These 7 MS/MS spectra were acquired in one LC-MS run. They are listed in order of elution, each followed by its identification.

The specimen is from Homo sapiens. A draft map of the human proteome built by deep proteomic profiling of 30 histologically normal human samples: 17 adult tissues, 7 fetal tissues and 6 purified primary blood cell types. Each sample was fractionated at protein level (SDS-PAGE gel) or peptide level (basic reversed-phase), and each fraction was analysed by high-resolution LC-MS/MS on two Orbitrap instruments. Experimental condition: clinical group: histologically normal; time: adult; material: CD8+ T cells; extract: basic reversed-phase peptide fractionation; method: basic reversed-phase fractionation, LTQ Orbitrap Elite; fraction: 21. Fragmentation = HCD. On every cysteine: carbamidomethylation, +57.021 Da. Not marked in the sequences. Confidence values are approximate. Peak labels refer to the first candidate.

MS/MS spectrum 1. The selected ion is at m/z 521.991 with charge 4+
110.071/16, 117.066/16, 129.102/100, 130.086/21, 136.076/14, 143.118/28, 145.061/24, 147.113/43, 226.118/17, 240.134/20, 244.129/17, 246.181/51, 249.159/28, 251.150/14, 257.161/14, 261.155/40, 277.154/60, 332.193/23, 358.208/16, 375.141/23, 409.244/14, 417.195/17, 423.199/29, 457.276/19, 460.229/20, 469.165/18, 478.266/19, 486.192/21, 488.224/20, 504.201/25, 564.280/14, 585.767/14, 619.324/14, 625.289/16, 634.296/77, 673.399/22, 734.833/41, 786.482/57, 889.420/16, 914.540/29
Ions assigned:
- 110.07: imm H
- 117.07: a2
- 129.10: y1-H2O
- 130.09: y1-NH3
- 145.06: b2
- 147.11: y1
- 244.13: y2-NH3
- 261.16: y2
- 332.19: y3
- 423.20: y12+++
- 486.19: b6-H2O
- 504.20: b6
- 564.28: y5
- 585.77: y11++
- 625.29: y12-H2O++
- 634.30: y12++
- 734.83: y15++
- 889.42: y8
Assignment: SGSSQGLGGSPGSHSHTTMANK (confidence 0.90)
Calculated mass: 2083.9341 Da
Stretches of unproven order: S1-G2, S3-G6, G8-S10, G12-H14, S15-T17, T18-M19

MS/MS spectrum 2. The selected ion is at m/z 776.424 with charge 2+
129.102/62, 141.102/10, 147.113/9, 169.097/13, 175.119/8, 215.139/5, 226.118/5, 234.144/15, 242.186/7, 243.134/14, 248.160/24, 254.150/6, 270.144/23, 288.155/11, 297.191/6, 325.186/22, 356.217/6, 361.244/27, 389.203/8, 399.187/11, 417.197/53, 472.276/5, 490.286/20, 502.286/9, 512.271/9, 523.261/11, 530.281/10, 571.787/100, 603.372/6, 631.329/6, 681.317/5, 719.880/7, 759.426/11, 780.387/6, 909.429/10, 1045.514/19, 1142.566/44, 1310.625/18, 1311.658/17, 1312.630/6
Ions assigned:
- 129.10: y1-H2O
- 147.11: y1
- 234.14: y2
- 242.19: b2
- 297.19: internal-KPA
- 523.26: y9++
- 571.79: y10++
- 681.32: internal-PPQTEQ
- 719.88: y13++
- 1045.51: y9
- 1142.57: y10
Assignment: IKPAPPQTEQVESK (confidence 0.90)
Calculated mass: 1550.8304 Da
Protein's organism: Homo sapiens
Stretches of unproven order: P3-A4, P6-E12

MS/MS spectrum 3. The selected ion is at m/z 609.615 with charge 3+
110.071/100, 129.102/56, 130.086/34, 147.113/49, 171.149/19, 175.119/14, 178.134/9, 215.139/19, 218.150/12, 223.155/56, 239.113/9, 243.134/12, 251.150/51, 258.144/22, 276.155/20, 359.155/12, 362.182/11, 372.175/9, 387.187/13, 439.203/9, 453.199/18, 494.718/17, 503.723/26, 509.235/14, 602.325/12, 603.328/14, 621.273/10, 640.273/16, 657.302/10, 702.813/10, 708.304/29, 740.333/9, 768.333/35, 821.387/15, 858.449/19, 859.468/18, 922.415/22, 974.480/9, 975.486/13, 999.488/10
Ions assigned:
- 110.07: imm H
- 129.10: y1-H2O
- 130.09: y1-NH3
- 147.11: y1
- 215.14: internal-TI
- 223.16: a2
- 239.11: internal-HT
- 243.13: internal-LE
- 251.15: b2
- 258.14: y2-H2O
- 276.16: y2
- 362.18: b3-H2O
- 372.18: internal-LEE
- 387.19: y3-H2O
- 453.20: b7++
- 494.72: b8-H2O++
- 503.72: b8++
- 509.24: b4
- 621.27: y5
- 640.27: b5
- 702.81: b12-H2O++
- 708.30: y6
- 740.33: a6
- 768.33: b6
- 821.39: y7
Assignment: HLEEMQHTISTDEEK (confidence 0.99)
Calculated mass: 1825.8152 Da
Protein's organism: Homo sapiens
Stretches of unproven order: H1-L2, T11-E13

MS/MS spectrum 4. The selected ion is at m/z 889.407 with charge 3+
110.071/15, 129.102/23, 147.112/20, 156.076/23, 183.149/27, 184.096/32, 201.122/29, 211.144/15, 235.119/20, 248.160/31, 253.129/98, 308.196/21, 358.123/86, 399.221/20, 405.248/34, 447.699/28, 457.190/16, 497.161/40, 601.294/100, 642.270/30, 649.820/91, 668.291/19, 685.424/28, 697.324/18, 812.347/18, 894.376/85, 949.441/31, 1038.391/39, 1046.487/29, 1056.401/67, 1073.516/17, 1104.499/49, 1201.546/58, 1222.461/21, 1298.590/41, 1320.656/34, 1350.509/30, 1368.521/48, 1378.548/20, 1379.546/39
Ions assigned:
- 110.07: imm H
- 156.08: y1
- 201.12: a2
- 235.12: y2-H2O
- 253.13: y2
- 308.20: internal-PPL
- 405.25: internal-PPPL
- 447.70: y8++
- 497.16: internal-HDED
- 601.29: y11++
- 642.27: internal-PEGTQE
- 649.82: y12++
- 668.29: y6
Assignment: EVSLMHDEDPSQPPPLPEGTQEPH (confidence 0.90)
Calculated mass: 2665.1966 Da
Protein's organism: Homo sapiens
Stretches of unproven order: E1-Q12, P14-L16, P17-E18, G19-E22

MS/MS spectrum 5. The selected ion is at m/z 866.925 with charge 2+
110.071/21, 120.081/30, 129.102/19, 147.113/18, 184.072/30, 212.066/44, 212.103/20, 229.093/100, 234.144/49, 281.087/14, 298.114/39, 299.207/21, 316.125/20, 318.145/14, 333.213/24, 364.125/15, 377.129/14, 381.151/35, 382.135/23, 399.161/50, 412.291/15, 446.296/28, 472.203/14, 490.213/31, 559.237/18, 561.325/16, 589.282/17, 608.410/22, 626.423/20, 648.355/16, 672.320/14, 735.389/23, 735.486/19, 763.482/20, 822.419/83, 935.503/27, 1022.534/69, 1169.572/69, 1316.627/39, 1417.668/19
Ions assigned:
- 120.08: imm F
- 129.10: y1-H2O
- 147.11: y1
- 212.07: b2-NH3
- 229.09: b2
- 234.14: y2
- 298.11: b3-H2O
- 316.13: b3
- 333.21: y3
- 377.13: internal-SSSD
- 399.16: b4-H2O
- 446.30: y4
- 561.33: y5
- 648.36: y6
- 735.39: y7
- 822.42: y8
- 935.50: y9
- 1022.53: y10
Assignment: NNSTFFSISSSDLVSK (confidence 0.99)
Calculated mass: 1731.8315 Da
Protein's organism: Homo sapiens
Stretches of unproven order: T4-F6

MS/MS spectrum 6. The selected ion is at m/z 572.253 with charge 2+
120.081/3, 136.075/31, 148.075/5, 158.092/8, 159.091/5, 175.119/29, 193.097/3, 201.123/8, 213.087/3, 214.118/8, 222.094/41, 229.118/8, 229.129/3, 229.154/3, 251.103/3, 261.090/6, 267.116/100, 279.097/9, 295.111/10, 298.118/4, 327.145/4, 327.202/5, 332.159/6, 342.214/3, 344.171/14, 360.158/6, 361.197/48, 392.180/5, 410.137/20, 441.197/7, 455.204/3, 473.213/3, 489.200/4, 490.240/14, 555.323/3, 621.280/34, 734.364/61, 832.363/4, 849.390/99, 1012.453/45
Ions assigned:
- 136.08: imm Y
- 158.09: y1-NH3
- 159.09: imm W
- 175.12: y1
- 201.12: internal-DL-CO
- 229.12: internal-DL
- 251.10: internal-YD-CO
- 261.09: internal-ME
- 267.12: a2
- 279.10: internal-YD
- 295.11: b2
- 344.17: y2-NH3
- 360.16: internal-DLM
- 361.20: y2
- 392.18: internal-YDL
- 410.14: b3
- 473.21: y3-NH3
- 489.20: internal-DLME
- 490.24: y3
- 621.28: y4
- 734.36: y5
- 832.36: y6-NH3
- 849.39: y6
- 1012.45: y7
Assignment: MYDLMEWR (confidence 0.99)
Calculated mass: 1142.4889 Da
Protein's organism: Homo sapiens
Stretches of unproven order: none

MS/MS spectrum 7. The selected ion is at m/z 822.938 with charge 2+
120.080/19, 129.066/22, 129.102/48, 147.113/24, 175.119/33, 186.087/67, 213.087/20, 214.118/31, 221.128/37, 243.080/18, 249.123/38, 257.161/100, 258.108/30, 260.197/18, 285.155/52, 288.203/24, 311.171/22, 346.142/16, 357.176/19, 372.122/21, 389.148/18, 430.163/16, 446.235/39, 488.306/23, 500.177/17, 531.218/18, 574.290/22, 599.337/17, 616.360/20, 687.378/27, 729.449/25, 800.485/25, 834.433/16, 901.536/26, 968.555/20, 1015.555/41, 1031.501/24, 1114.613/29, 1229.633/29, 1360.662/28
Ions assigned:
- 129.07: b2
- 129.10: y1-H2O
- 147.11: y1
- 186.09: b3
- 214.12: internal-GGV
- 257.16: a4
- 260.20: y2
- 285.16: b4
- 346.14: internal-VMD
- 357.18: internal-QEV
- 488.31: y4
- 531.22: b6
- 599.34: y5-NH3
- 616.36: y5
- 729.45: y6
- 800.49: y7
- 901.54: y8
Assignment: AGGVMDVNTALQEVLK (confidence 0.99)
Calculated mass: 1643.8553 Da
Protein's organism: Homo sapiens
Stretches of unproven order: A1-G2, M5-D6, V7-N8, E13-V14